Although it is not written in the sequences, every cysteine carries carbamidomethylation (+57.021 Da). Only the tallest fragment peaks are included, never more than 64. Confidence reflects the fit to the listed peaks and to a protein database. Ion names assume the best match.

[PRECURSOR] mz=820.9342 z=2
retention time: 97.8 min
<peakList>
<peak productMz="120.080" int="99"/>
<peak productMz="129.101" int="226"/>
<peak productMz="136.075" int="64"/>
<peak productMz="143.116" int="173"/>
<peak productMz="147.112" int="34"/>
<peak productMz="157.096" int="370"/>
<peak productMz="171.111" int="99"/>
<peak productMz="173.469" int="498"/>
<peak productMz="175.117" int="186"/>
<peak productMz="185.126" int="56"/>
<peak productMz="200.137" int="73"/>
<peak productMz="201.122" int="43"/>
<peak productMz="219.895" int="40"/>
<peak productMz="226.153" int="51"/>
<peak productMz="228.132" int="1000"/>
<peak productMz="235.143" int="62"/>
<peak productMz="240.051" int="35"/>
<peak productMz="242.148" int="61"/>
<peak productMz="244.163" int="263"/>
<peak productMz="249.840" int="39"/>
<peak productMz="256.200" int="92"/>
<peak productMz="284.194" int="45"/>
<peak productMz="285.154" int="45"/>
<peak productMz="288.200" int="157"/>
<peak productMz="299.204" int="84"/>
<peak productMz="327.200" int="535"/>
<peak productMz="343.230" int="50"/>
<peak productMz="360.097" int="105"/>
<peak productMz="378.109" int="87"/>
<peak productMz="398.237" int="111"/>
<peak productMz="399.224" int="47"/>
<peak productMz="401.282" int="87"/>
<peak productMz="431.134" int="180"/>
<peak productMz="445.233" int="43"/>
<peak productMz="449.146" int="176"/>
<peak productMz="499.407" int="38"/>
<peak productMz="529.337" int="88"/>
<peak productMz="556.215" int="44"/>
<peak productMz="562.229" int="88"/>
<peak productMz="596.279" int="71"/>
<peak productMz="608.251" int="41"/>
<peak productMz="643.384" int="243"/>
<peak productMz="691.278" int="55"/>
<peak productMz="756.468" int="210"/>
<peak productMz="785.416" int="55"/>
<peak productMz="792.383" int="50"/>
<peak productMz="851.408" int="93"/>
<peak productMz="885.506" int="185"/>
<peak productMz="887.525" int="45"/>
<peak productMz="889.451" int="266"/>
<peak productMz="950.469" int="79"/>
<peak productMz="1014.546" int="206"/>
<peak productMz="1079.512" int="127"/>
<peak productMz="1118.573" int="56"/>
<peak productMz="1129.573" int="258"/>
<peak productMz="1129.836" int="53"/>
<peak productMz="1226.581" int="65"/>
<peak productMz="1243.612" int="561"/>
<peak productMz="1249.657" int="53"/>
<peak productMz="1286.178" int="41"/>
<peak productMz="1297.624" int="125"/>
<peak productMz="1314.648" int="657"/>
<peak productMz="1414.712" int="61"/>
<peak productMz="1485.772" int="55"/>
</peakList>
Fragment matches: 175.12: y1, 288.20: y2, 401.28: y3, 529.34: y4, 643.38: y5, 756.47: y6, 885.51: y7, 1014.55: y8, 1129.57: y9, 1243.61: y10, 1314.65: y11, 157.10: b1, 228.13: b2, 327.20: b3, 398.24: b4, 1226.58: y10-17, 1297.62: y11-17, 129.10: a1, 200.14: a2, 299.20: a3, 143.12: internal AV-28, 171.11: internal AV, 242.15: internal QL, 285.15: internal VAN
Interpretation: [+43.0058]-LAVANDEELNQLLR
Estimated confidence: strong
Theoretical neutral mass: 1639.8529 Da
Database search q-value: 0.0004
Measured neutral mass: 1639.854 Da
Stretches of unproven order: none

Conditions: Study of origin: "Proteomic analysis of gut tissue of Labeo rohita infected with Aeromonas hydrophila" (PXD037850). Sample: Labeo rohita. Conditions of this sample: material: intestine tissue; treatment: vehicle (PBS injection); time: 48 hours post infection. Digestion: trypsin. Tandem mass spectra were obtained on Orbitrap Fusion by means of HCD fragmentation.